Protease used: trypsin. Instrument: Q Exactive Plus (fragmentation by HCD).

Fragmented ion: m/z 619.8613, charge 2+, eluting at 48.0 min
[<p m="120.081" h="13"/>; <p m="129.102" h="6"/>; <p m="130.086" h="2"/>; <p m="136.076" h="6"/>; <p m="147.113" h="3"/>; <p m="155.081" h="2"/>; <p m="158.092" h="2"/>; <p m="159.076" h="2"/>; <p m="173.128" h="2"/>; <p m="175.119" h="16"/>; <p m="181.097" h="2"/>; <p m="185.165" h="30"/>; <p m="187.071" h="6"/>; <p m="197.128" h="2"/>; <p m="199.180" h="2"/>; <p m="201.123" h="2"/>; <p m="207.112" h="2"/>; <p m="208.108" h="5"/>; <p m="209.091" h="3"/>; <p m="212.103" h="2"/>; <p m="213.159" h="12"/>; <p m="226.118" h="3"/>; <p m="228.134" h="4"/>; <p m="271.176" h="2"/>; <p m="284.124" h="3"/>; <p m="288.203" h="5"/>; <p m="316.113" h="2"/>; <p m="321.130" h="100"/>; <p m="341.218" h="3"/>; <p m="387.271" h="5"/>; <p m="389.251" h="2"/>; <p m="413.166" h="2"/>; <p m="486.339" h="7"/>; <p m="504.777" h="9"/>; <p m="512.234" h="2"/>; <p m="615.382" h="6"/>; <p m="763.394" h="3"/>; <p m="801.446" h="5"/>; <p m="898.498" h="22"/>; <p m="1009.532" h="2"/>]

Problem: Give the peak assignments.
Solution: 175.119 = y1 | 288.203 = y2 | 387.271 = y3 | 486.339 = y4 | 615.382 = y5 | 801.446 = y7 | 898.498 = y8 | 213.159 = b2 | 341.218 = b3 | 158.092 = y1-NH3 | 271.176 = y2-NH3 | 1009.532 = y9-NH3 | 504.777 = y9-H2O^2 | 185.165 = a2 | 155.081 = int(PG) | 159.076 = int(GE-CO) | 187.071 = int(GE) | 226.118 = int(QP) | 228.134 = int(VQ) | 284.124 = int(PGE) | 316.113 = int(GEE) | 413.166 = int(PGEE) | 512.234 = int(PGEEV)

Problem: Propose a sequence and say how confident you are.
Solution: LVQPGEEVVLR, probability 0.99

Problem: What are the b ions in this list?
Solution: b2 and b3.

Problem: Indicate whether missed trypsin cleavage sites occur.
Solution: It has none.

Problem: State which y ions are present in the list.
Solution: y1, y2, y3, y4, y5, y7 and y8.